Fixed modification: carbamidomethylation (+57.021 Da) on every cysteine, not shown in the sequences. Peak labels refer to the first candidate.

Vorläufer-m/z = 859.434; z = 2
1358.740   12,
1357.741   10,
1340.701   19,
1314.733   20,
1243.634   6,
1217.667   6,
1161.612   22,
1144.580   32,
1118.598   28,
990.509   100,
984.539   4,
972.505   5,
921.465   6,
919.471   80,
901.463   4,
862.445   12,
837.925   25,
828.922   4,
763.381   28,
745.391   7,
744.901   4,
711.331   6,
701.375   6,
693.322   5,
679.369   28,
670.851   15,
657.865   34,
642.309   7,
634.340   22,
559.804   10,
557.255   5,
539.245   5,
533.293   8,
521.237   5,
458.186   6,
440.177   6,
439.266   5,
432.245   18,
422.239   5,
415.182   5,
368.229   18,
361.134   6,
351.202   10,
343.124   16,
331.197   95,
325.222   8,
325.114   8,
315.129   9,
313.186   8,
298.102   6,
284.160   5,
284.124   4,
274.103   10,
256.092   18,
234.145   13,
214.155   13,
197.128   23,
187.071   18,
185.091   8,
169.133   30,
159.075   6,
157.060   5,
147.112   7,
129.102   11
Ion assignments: 147.112 y1, 234.145 y2, 331.197 y3, 432.245 y4, 533.293 y5, 634.340 y6, 763.381 y7, 862.445 y8, 919.471 y9, 990.509 y10, 1161.612 y11, 1357.741 y13, 679.369 y13^2, 187.071 b2, 274.103 b3, 361.134 b4, 458.186 b5, 557.255 b6, 129.102 y1-18, 313.186 y3-18, 901.463 y9-18, 972.505 y10-18, 1144.580 y11-17, 1340.701 y13-17, 670.851 y13-17^2, 256.092 b3-18, 343.124 b4-18, 440.177 b5-18, 539.245 b6-18, 711.331 b7-17, 159.075 a2, 169.133 internal-PV-28, 185.091 internal-SP, 197.128 internal-PV, 284.160 internal-SPV, 368.229 internal-PVK(carb), 439.266 internal-PVK(carb)A, 1358.740 y13 13C
Suggested sequence: ADSSPVK(carb)AGVETTTPSK (90%)
Modified residues: carbamylation on K7
Monoisotopic mass: 1716.8530 Da
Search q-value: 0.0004
Observed mass: 1716.853 Da

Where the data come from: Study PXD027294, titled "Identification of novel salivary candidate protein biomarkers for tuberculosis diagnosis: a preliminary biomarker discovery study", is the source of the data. The analysed material came from Homo sapiens. Sample conditions: material: saliva. The peptides come from proteins digested with trypsin. Fragmentation by HCD; spectra measured on Q Exactive.